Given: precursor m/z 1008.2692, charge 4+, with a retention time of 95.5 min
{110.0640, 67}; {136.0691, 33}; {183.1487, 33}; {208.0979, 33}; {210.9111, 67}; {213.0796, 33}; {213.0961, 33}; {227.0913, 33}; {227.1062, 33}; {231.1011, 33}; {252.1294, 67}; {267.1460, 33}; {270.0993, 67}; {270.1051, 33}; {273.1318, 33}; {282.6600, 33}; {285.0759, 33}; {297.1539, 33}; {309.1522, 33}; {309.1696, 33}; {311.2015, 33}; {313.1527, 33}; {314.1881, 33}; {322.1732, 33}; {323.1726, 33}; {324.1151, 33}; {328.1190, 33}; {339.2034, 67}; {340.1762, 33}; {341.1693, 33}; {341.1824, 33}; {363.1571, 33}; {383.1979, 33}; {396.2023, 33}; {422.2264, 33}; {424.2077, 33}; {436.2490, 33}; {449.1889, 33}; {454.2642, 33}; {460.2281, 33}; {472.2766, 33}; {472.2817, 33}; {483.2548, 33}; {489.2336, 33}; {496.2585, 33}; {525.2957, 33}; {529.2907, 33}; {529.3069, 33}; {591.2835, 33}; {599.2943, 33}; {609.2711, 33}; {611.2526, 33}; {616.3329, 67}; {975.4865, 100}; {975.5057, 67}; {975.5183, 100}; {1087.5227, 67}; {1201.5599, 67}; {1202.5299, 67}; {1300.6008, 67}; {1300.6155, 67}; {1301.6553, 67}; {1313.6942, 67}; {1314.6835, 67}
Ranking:
1) FFDTNYHYLVPELGPDVLGPATAAGAPLQPDFSGPLDK (0.60)
Peaks accounted for: 975.4865 y9; 616.3329 y6; 1300.6008 b10; 1313.6942 y12; 267.1460 a2; 454.2642 y4-H2O; 472.2766 y4; 529.2907 y5; 599.2943 y6-NH3

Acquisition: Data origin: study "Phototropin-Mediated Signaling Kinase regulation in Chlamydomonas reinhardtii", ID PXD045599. The biological material was derived from Chlamydomonas reinhardtii. The protein sample was treated with trypsin for digestion. Which instrument? TripleTOF 5600.